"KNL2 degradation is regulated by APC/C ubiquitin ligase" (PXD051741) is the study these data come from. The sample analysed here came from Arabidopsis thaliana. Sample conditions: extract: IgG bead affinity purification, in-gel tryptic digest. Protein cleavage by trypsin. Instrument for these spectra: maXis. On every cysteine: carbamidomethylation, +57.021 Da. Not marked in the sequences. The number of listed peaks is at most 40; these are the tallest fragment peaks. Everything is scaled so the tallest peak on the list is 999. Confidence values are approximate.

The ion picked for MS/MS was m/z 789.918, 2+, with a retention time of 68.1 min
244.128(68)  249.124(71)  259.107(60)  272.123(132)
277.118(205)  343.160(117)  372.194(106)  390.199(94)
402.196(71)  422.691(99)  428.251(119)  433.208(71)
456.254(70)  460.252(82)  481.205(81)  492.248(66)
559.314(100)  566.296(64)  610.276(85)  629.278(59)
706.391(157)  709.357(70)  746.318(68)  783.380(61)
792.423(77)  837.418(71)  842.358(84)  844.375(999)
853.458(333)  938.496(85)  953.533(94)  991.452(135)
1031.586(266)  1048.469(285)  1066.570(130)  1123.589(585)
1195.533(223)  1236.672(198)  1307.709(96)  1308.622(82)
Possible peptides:
- GDVALGNVFFVIDGR	secure, 99%
Theoretical neutral mass: 1577.8202 Da
Share of listed intensity explained: 36%
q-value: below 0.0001
Order not fixed by the main ion series: G1-V3, N7-V8, I12-R15
Annotated peaks:
m/z 1123.59: y10
m/z 853.46: y7
m/z 1236.67: y11
m/z 706.39: y6
m/z 272.12: b3
m/z 1066.57: y9
m/z 343.16: b4
m/z 559.31: y5
m/z 1307.71: y12
m/z 610.28: b7-NH3
m/z 460.25: y4
m/z 709.36: b8-NH3
m/z 244.13: a3